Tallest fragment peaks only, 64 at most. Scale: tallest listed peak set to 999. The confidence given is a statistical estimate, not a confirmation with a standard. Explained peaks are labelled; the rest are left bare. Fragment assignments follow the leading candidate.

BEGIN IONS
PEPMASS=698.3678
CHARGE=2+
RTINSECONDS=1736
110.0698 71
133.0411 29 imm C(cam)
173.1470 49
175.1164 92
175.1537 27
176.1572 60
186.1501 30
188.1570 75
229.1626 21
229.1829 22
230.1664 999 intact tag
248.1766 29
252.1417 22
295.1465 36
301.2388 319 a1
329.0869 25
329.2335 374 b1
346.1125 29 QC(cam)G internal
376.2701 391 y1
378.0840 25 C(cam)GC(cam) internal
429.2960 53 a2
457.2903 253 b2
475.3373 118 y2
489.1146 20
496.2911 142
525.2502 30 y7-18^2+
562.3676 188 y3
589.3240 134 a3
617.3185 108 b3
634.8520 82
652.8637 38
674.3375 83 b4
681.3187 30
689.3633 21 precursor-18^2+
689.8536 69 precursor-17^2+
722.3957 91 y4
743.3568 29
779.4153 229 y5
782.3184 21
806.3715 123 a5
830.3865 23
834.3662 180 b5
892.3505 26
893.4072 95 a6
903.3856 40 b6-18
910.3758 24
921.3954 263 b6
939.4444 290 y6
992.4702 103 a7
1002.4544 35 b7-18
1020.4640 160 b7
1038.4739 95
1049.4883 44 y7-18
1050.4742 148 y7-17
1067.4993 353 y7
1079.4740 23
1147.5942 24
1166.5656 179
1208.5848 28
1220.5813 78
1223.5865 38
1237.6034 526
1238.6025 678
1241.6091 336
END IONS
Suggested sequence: (tmt)-VQC(cam)GC(cam)SVK(tmt) (almost certain)
Modifications: a TMT 6/10/11-plex tag on the N-terminus, carbamidomethylation on C3, carbamidomethylation on C5 and a TMT 6/10/11-plex tag on K8 | Formula: C52[13C]8H104N14[15N]2O17S2 | Theoretical neutral mass: 1394.7416 Da | Intensity explained: 64% | Bond coverage: 7 of 7 | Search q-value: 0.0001 | Protein match: Glycine dehydrogenase (decarboxylating), mitochondrial (Gldc, Q91W43) | Location: 445-452 | Residues the ladder does not order: none

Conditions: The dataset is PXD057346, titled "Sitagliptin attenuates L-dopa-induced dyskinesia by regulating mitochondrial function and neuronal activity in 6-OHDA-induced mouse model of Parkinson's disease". The sample was taken from Mus musculus. Sample details: run type: fraction series; material: striatum; mixed conditions: vehicle + L-dopa and sitagliptin + L-dopa; fraction: fraction 01. The digesting enzyme was trypsin. Acquisition: HCD on Orbitrap Exploris 240.